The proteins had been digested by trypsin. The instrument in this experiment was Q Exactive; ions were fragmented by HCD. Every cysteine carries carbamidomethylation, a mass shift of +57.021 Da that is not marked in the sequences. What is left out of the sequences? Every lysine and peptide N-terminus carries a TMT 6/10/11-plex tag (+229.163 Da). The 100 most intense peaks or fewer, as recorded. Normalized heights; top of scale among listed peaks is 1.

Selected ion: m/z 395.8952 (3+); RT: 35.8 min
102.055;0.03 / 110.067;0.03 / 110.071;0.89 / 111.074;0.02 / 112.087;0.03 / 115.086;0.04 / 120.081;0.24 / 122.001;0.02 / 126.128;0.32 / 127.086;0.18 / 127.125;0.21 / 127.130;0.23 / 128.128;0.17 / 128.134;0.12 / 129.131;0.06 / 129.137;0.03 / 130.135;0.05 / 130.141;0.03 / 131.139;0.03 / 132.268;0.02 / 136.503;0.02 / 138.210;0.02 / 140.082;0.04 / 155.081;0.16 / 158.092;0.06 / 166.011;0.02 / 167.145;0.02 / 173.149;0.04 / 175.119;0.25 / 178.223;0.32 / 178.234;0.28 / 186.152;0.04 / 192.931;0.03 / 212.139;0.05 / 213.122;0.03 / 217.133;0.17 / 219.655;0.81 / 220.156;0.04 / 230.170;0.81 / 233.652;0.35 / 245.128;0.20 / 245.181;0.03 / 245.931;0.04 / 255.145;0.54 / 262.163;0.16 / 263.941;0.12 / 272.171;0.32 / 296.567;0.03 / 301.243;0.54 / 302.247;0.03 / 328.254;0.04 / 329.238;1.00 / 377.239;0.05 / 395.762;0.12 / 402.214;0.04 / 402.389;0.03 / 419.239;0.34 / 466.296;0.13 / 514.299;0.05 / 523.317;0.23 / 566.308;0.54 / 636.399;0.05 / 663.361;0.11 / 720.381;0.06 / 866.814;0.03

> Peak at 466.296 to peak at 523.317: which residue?
Measured gap 57.021 versus residue mass 57.021: a match to glycine (G).

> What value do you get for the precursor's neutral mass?
It is 1184.664 Da, since (m/z − 1.00728) × 3 gives that value.

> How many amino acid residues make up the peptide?
Length: 8 residues.

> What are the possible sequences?
* VHGPFFPR, 0.99

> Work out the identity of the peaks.
y1 (175.12), y2 (272.17), y3 (419.24), y4 (566.31), y5 (663.36), y6 (720.38), b1 (329.24), b2 (466.30), b2^2+ (233.65), b3 (523.32), b3^2+ (262.16), y1-17 (158.09), y2-17 (255.15), y3-17 (402.21), a1 (301.24), internal-GP-28 (127.09), internal-GP (155.08), internal-PF-28 (217.13), internal-PF (245.13), imm(H) (110.07), imm(R-17) (112.09), imm(F) (120.08), whole tag (230.17), reporter (126.13), reporter (127.13), reporter (127.13), reporter (128.13), reporter (128.13), reporter (129.13), reporter (129.14), reporter (130.14), reporter (130.14), reporter (131.14), imm(H) M+1 (111.07), a1 M+1 (302.25)

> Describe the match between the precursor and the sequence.
m/z calculated: 395.8959. Resulting error: -1.7 ppm.

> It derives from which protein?
Testicular spindle-associated protein SHCBP1L (Shcbp1l, F7EZY4), residues 344 to 351.